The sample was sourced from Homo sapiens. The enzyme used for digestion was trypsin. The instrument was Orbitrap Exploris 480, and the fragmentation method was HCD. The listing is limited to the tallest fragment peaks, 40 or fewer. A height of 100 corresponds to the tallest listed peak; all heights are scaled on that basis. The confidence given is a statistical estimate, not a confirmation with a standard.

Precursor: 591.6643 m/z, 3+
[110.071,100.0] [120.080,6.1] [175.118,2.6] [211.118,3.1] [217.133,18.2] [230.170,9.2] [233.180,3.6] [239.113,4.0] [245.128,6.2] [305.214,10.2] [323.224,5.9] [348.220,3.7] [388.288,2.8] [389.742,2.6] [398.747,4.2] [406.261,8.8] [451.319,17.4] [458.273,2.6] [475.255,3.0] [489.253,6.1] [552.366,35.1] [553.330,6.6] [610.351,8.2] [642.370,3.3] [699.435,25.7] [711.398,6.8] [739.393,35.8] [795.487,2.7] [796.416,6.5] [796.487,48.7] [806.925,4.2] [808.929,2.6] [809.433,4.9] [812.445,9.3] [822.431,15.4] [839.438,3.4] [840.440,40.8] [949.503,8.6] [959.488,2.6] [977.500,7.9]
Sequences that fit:
#1 [+304.2071]-TFGETHPFTK[+304.2071]	confident, 99%
Modified residues: a TMTpro tag on the N-terminus and a TMTpro tag on K10; Chemical formula: C70[13C]14H127N15[15N]4O22; Theoretical neutral mass: 1771.9754 Da; Precursor error: -2.4 ppm; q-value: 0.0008; Neutral mass: 1771.971 Da
Peaks accounted for:
110.071  imm(H)
120.080  imm(F)
211.118  internal TH-CO
217.133  internal PF-CO
239.113  internal TH
245.128  internal PF
305.214  intact tag
389.742  y4-H2O^2+
398.747  y4^2+
406.261  b1
451.319  y1
458.273  y5-H2O^2+
489.253  b6^2+
552.366  y2
553.330  b2
610.351  b3
699.435  y3
711.398  a4
739.393  b4
796.487  y4
812.445  a5
822.431  b5-H2O
840.440  b5
949.503  a6
959.488  b6-H2O
977.500  b6